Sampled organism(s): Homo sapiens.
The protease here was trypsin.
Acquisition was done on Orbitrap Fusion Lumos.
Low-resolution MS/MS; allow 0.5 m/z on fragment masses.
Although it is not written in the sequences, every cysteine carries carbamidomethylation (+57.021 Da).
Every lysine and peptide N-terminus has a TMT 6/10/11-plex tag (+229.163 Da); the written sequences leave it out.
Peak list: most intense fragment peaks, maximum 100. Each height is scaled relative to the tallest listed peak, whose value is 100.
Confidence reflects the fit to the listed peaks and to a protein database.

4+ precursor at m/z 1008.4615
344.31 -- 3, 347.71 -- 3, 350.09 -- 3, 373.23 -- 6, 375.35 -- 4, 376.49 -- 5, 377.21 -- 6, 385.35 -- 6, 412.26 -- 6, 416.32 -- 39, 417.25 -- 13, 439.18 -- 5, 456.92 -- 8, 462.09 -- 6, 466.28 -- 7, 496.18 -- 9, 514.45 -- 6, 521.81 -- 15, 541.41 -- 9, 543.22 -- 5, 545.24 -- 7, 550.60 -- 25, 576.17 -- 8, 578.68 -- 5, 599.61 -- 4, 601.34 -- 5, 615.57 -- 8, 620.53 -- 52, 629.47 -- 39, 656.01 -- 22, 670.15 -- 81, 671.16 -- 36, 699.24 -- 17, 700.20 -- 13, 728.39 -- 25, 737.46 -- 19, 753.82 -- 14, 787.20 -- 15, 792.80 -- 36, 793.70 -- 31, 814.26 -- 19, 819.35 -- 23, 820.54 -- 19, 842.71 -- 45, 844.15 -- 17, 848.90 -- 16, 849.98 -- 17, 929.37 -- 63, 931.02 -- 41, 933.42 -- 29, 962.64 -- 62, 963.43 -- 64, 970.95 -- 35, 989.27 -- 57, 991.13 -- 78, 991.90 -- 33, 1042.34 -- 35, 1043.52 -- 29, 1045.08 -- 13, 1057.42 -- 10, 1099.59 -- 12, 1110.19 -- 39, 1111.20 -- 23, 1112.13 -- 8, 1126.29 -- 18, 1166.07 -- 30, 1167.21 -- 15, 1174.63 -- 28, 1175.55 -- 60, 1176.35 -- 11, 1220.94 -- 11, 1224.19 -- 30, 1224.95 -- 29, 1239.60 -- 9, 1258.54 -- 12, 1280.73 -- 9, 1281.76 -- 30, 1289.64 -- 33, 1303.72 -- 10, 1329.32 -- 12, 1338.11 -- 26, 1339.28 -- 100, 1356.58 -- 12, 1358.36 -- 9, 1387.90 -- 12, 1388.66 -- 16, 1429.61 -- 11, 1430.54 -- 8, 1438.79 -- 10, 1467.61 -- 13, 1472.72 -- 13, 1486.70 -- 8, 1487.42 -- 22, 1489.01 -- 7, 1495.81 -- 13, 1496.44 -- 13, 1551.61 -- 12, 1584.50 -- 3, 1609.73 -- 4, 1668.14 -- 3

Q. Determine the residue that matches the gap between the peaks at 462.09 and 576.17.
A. Gap 114.08: asparagine (N), residue mass 114.04.

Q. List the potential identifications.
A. ADPGEDDLGGTVDIVES[Phospho]EPENDHGVELLDQNSSIR, probability 99%

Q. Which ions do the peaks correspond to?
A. 375.35 is y3, 416.32 is b2, 417.25 is b2 M+1, 462.09 is y4, 576.17 is y5, 629.47 is b11 2+, 699.24 is b5, 814.26 is b6, 819.35 is y7, 848.90 is y15 2+, 929.37 is b7, 1042.34 is b8, 1043.52 is b8 M+1, 1099.59 is b9, 1110.19 is y19 2+, 1174.63 is y10 or y20 2+, 1224.19 is y21 2+, 1239.60 is b11-H2O, 1280.73 is y22 2+, 1338.11 is y23 2+, 1356.58 is b12, 1387.90 is y24 2+, 1467.61 is y13, 1551.61 is y28 2+, 1584.50 is b14

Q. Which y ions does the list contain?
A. y3, y4, y5, y7, y13, y15, y19, y21, y22, y23, y24 and y28.

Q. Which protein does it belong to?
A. Zinc finger Y-chromosomal protein (ZFY, P08048), residues 254 to 288 (not unique: other genes encoding it, 1).

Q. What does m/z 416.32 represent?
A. The signal at m/z 416.32 is annotated b2: the first 2 residues (AD), charge 1+.

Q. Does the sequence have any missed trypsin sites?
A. No, none.